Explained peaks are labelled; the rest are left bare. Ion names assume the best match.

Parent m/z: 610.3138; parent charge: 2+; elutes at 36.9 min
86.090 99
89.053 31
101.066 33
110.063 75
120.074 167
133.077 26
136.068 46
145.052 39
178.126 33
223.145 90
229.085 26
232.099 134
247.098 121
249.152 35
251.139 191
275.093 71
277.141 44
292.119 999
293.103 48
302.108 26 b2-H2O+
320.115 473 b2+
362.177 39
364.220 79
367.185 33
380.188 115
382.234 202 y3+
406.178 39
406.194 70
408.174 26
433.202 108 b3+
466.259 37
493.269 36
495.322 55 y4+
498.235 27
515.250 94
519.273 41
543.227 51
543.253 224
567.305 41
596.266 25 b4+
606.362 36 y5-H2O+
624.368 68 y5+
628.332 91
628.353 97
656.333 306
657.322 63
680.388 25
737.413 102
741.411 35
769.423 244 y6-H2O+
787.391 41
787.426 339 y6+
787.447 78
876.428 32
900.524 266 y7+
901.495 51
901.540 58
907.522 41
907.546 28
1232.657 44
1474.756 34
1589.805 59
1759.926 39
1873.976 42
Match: [Carbamidomethyl]-DFLYELHII (tentative, 60%); alternatively D[Carbamidomethyl]FLYELHII (doubtful, 10%); alternatively none of these (doubtful, 30%)
The peaks do not settle the modification site.
Measured neutral mass: 1218.613 Da

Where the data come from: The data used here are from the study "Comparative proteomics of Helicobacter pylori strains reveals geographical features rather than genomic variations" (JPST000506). Conditions of this sample: organism: Helicobacter pylori. Enzyme used for proteolysis: trypsin.